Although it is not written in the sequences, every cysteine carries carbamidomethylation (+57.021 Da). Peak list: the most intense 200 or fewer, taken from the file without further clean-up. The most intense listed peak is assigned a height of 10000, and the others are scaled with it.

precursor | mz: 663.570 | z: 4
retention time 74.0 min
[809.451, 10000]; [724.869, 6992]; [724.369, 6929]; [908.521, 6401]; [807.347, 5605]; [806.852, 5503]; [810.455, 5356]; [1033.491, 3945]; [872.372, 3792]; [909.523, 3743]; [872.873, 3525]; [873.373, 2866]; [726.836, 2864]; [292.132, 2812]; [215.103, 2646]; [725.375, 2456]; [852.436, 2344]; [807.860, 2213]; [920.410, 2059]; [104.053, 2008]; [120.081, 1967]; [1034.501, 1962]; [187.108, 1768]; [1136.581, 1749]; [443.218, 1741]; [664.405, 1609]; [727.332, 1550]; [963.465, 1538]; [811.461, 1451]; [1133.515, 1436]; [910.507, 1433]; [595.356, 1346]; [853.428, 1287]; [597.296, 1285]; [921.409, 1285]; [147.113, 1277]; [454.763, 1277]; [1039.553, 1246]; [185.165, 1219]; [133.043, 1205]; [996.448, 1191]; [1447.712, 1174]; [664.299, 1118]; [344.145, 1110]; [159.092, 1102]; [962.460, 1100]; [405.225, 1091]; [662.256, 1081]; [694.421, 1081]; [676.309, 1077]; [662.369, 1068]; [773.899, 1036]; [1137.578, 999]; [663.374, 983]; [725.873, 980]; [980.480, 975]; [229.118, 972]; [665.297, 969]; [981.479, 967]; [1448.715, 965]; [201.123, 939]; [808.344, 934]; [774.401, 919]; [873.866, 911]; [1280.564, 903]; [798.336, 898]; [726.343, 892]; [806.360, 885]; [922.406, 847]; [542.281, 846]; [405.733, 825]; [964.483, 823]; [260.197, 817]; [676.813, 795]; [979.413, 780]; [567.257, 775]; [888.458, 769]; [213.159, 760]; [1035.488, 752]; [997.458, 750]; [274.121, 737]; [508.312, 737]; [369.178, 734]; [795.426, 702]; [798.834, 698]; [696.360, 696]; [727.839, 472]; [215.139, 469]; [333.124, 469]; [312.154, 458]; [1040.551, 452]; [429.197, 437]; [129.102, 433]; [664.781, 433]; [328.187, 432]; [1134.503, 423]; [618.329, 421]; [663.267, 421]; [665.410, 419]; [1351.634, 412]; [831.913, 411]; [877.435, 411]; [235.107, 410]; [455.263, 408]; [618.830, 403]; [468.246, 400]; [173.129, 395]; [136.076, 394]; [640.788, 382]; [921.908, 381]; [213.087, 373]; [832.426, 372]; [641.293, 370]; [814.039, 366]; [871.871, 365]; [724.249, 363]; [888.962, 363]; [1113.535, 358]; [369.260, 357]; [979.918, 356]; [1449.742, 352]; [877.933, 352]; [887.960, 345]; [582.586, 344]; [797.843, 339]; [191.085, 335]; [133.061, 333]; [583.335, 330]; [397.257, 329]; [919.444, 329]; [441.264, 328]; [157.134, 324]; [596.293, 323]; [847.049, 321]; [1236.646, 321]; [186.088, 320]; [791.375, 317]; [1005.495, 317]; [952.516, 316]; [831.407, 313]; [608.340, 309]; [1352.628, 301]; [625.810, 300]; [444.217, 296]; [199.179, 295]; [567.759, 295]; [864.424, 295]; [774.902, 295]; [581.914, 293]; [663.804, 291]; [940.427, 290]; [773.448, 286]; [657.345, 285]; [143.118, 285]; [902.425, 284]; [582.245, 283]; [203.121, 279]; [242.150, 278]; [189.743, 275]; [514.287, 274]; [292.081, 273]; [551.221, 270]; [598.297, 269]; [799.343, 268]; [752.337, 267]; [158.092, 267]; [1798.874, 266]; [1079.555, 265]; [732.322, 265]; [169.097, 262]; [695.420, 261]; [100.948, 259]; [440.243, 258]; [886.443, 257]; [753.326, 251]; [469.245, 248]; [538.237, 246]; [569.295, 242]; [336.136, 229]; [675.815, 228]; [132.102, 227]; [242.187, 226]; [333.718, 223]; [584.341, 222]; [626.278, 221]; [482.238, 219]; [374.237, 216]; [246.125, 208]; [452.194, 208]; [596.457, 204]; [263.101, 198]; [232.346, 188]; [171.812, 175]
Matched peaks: 147.113: y1 +K | 260.197: y2 +L | 508.312: y4 +TF | 996.448: y8 | 1133.515: y9 +H | 567.257: y9(2+) | 1280.564: y10 +F | 640.788: y10(2+) | 1351.634: y11 +A | 676.309: y11(2+) | 726.836: y12(2+) +T | 806.852: y13(2+) +C | 538.237: y13(3+) | 872.372: y14(2+) +M | 581.914: y14(3+) | 979.413: y16(2+) +DV | 213.159: b2 +LV | 369.260: b3 +R | 595.356: b5 +PE | 694.421: b6 +V | 809.451: b7 +D | 405.225: b7(2+) | 908.521: b8 +V | 454.763: b8(2+) | 1039.553: b9 +M | 129.102: y1-H2O | 242.187: y2-H2O | 797.843: y13-H2O(2+) | 798.336: y13-NH3(2+) | 185.165: a2 | 187.108: internal VD-CO | 201.123: internal EV-CO | 215.103: internal VD | 229.118: internal EV | 333.124: internal CTA | 344.145: internal EVD | 104.053: immonium M | 120.081: immonium F | 133.043: immonium C(cam) | 455.263: b8(2+) isotope | 567.759: y9(2+) isotope | 582.245: y14(3+) isotope | 641.293: y10(2+) isotope | 676.813: y11(2+) isotope | 695.420: b6 isotope | 727.332: y12(2+) isotope | 727.839: y12(2+) 2nd isotope | 798.834: y13-NH3(2+) isotope | 799.343: y13-NH3(2+) 2nd isotope | 807.347: y13(2+) isotope | 810.455: b7 isotope | 811.461: b7 2nd isotope | 872.873: y14(2+) isotope | 873.373: y14(2+) 2nd isotope | 909.523: b8 isotope | 979.918: y16(2+) isotope | 997.458: y8 isotope | 1040.551: b9 isotope | 1352.628: y11 isotope
First choice: LVRPEVDVMCTAFHDN[Deamidated]EETFLK
Probability: 0.90
PTMs: deamidation on N16; Theoretical neutral mass: 2650.2407 Da; Bond coverage: 15 of 21; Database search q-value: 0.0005; Protein: Albumin (ALB, P02768); Location: 139-160; Precursor neutral mass: 2650.251 Da

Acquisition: Species sampled: Homo sapiens. The sample: material: tracheal aspirate; clinical group: intubated premature infant with lung injury. For digestion, trypsin was used. The peptide ions were fragmented by HCD; the mass spectrometer was Q Exactive.